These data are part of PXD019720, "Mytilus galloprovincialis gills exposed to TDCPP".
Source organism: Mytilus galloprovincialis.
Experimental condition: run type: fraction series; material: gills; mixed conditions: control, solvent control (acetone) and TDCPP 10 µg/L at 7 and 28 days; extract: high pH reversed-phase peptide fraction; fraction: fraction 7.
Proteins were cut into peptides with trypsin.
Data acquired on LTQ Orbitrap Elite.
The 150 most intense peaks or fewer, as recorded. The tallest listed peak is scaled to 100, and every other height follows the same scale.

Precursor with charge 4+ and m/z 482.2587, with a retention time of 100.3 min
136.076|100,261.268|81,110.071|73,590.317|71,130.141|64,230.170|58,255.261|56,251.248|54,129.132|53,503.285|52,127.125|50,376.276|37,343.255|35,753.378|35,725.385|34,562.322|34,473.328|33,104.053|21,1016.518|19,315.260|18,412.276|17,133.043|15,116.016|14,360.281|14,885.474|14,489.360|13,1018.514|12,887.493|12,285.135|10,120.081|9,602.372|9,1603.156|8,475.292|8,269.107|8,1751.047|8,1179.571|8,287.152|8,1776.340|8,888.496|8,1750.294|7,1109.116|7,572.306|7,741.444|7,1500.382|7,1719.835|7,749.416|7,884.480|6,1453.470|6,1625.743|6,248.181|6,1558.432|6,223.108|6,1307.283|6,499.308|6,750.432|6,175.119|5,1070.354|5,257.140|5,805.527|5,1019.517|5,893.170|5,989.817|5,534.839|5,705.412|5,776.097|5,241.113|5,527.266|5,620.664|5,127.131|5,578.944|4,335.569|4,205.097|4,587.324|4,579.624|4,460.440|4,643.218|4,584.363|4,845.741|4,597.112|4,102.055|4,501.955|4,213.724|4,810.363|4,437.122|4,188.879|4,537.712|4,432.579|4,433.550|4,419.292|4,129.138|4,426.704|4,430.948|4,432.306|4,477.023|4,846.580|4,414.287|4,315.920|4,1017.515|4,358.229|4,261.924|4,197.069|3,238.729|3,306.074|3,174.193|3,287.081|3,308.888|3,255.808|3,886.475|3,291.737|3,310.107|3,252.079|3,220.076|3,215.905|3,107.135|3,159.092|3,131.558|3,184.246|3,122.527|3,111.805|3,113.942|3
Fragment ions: y1 at 376.276, y2 at 473.328, y3 at 602.372, y7 2+ at 587.324, b1 at 343.255, b2 at 503.285, b3 at 590.317, b4 at 753.378, y3-H2O at 584.363, y4-NH3 at 741.444, b3-H2O at 572.306, a1 at 315.260, a2 at 475.292, a3 at 562.322, a4 at 725.385, MH-CO internal at 241.113, HF-CO internal at 257.140, MH internal at 269.107, HF internal at 285.135, Imm-E at 102.055, Imm-M at 104.053, Imm-H at 110.071, Imm-F at 120.081, Imm-C(cam) at 133.043, Imm-Y at 136.076, tag ion at 230.170, reporter at 127.125, reporter at 127.131, reporter at 129.132, reporter at 129.138, reporter at 130.141
Sequences that fit:
* [TMT6plex]-LC[Carbamidomethyl]SYMHFREPK[TMT6plex], probability 99%
Elemental formula: C81[13C]8H138N20[15N]2O21S2; Share of listed intensity explained: 57%; Bonds covered: 7 of 10; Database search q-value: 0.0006; Protein: Radial spoke head protein 9 homolog (MGAL_10B012726, A0A8B6GLW0); Position in protein: 226-236; Taxon: Mytilus galloprovincialis